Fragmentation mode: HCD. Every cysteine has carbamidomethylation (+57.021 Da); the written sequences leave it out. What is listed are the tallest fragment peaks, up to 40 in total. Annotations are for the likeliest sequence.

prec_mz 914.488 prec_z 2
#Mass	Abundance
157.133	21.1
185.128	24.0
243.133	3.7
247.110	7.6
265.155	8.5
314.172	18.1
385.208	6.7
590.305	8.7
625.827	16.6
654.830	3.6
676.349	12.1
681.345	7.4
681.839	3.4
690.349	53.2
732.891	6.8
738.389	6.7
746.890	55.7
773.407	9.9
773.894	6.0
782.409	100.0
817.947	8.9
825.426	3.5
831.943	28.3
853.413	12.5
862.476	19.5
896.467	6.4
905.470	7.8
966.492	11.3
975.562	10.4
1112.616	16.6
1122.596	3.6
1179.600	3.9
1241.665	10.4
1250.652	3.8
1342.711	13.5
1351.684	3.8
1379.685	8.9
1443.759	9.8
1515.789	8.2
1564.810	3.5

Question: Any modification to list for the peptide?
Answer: No, there is none to report.

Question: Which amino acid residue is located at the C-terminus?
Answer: Phenylalanine [F].

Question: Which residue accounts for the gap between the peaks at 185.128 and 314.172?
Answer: The two peaks differ by 129.044; this matches glutamate (E), residue mass 129.043.

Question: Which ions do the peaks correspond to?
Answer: 265.155 y2, 862.476 y7, 975.562 y8, 1112.616 y9, 1241.665 y10, 1342.711 y11, 1443.759 y12, 185.128 b2, 314.172 b3, 385.208 b4, 853.413 b8, 966.492 b9, 1122.596 b10, 1250.652 b11, 625.827 b11^2, 1379.685 b12, 690.349 b12^2, 746.890 b13^2, 782.409 b14^2, 831.943 b15^2, 681.345 b12-H2O^2, 681.839 b12-NH3^2, 773.407 b14-H2O^2, 773.894 b14-NH3^2, 157.133 a2, 905.470 precursor-H2O^2, 243.133 int LE

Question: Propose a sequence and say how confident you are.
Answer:
#1 ALEATTEHIRQELAVF (confident, 99%)

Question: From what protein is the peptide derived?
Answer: Talin-1 (TLN1, Q9Y490), residues 2145 to 2160.